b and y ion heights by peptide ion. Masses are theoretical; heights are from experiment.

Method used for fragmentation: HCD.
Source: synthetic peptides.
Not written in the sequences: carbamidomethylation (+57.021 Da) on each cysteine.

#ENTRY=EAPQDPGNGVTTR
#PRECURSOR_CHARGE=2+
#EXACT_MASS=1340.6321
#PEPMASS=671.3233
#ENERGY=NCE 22
   mass/charge      intensity            Ion
============================================
       201.087            0.7            b2+
       276.167            1.1            y2+
       377.214            4.8            y3+
       401.214            0.4           y8++
       426.198            1.4            b4+
       533.304            2.3            y5+
       541.225            6.6            b5+
       571.283          100.0          y11++
       606.802            0.6          y12++
       647.347            0.5            y6+
       704.369            1.1            y7+
       801.421           24.8            y8+
       916.448            6.5            y9+
      1044.507            0.5           y10+
      1141.560            1.6           y11+
END

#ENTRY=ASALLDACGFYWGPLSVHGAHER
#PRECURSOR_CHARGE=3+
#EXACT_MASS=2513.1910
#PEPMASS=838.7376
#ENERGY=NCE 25
   mass/charge      intensity            Ion
============================================
       159.076            5.3            b2+
       175.119           10.9            y1+
       230.114           12.9            b3+
       304.162            5.1            y2+
       343.198           26.2            b4+
       456.282            8.3            b5+
       571.309            7.9            b6+
       580.302           23.6          y11++
       673.342           18.3          y12++
       706.338           10.7            y6+
       754.873           21.5          y13++
       856.918           37.2          y15++
       936.934           43.9          y16++
       972.452           49.8          y17++
       973.467           13.3          b18++
      1006.466            8.3           b10+
      1029.966          100.0          y18++
      1086.508           67.6          y19++
      1102.575            8.6           y10+
      1143.050           16.0          y20++
      1159.597           13.0           y11+
END

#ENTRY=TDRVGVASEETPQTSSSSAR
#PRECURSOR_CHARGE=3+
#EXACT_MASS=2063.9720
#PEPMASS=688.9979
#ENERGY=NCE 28
   mass/charge      intensity            Ion
============================================
       175.119            1.8            y1+
       217.082            3.6            b2+
       246.156            1.5            y2+
       333.188            2.3            y3+
       350.193            0.7           b7++
       373.183            1.7            b3+
       393.709            1.5           b8++
       412.199            0.7           y8++
       420.220            3.3            y4+
       458.230            4.2           b9++
       460.725          100.0           y9++
       472.251            2.1            b4+
       507.252           10.1            y5+
       511.249           14.5          y10++
       522.751           11.6          b10++
       529.273            1.6            b5+
       573.275           15.7          b11++
       594.284           18.7            y6+
       621.802            2.1          b12++
       628.341            9.9            b6+
       685.831            1.8          b13++
       695.332           32.7            y7+
       699.378           13.1            b7+
       736.355            2.4          b14++
       786.410            7.9            b8+
       823.387           12.3          b16++
       823.390           12.3            y8+
       915.453           15.0            b9+
       920.443           76.6            y9+
      1021.491            8.1           y10+
      1044.496           23.6           b10+
      1145.543           44.4           b11+
      1150.533            2.4           y11+
END

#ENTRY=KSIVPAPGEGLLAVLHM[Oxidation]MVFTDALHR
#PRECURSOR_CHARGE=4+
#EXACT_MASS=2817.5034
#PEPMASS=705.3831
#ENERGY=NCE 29
   mass/charge      intensity            Ion
============================================
       175.119           17.1            y1+
       216.134            4.4            b2+
       263.173            4.8           b5++
       356.690            4.6           y6++
       428.287           62.3            b4+
       440.250            8.5           b9++
       468.761           17.6          b10++
       496.299           11.5            y4+
       525.303           17.1          b11++
       581.845           12.2          b12++
       590.644           13.7         y15+++
       596.377           67.1            b6+
       611.326           15.1            y5+
       617.364           11.3          b13++
       647.346           10.1         y17+++
       687.326           53.3          y11++
       690.361            7.6         y18+++
       712.374           30.0            y6+
       741.719           81.7         y20+++
       743.868           21.5          y12++
       793.403           43.5          y13++
       797.749           29.5         y22+++
       798.757            9.7         b23+++
       828.921          100.0          y14++
       859.442           18.9            y7+
       885.463           96.7          y15++
       931.007            7.7          b18++
       936.515           61.9           b10+
       942.005           10.8          y16++
       970.516           27.3          y17++
       980.542            8.4          b19++
      1049.599           42.8           b11+
      1063.548            8.7          y19++
      1112.074           11.5          y20++
END

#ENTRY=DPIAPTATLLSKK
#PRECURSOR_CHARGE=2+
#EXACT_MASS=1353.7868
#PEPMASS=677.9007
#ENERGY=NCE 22
   mass/charge      intensity            Ion
============================================
       147.113            2.3            y1+
       213.087            3.8            b2+
       326.171           23.4            b3+
       397.208           62.0            b4+
       479.800            2.8           y9++
       515.319            6.8          y10++
       571.861           12.1          y11++
       620.387           64.9          y12++
       958.593          100.0            y9+
      1029.630           30.5           y10+
      1142.714            3.0           y11+
END

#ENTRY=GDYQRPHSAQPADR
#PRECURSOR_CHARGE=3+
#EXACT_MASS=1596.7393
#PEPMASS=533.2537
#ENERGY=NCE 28
   mass/charge      intensity            Ion
============================================
       173.056           10.2            b2+
       175.119           33.1            y1+
       229.622            7.1           y4++
       427.699           34.6           b7++
       458.236          100.0            y4+
       471.215           34.6           b8++
       489.741           16.0           y9++
       506.733           36.6           b9++
       567.792           29.0          y10++
       570.763           72.2          b10++
       586.294           29.8            y5+
       620.279           18.1            b5+
       631.821           41.0          y11++
       657.331           30.7            y6+
       712.321           15.2          b13++
       713.353           62.4          y12++
       744.363           30.7            y7+
       854.390           17.8            b7+
END

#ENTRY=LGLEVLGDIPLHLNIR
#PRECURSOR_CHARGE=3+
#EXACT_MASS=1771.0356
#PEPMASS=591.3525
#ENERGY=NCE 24
   mass/charge      intensity            Ion
============================================
       171.113           16.9            b2+
       284.197            9.7            b3+
       413.239           21.4            b4+
       431.767           22.9           y7++
       488.309           31.2           y8++
       512.308           21.1            b5+
       574.333          100.0          y10++
       630.875           95.3          y11++
       680.409           70.8          y12++
       744.930           80.0          y13++
       829.983           42.4          y15++
       862.526           28.5            y7+
END

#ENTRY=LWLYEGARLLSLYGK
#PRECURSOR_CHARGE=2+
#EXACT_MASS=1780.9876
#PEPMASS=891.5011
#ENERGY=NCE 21
   mass/charge      intensity            Ion
============================================
       147.113           22.6            y1+
       204.134           92.5            y2+
       300.171           71.2            b2+
       367.198          100.0            y3+
       413.255           18.8            b3+
       480.282           26.5            y4+
       567.314           89.4            y5+
       741.919           32.0          y13++
      1077.641           31.2           y10+
      1215.688           52.6           b10+
      1415.805           28.1           b12+
END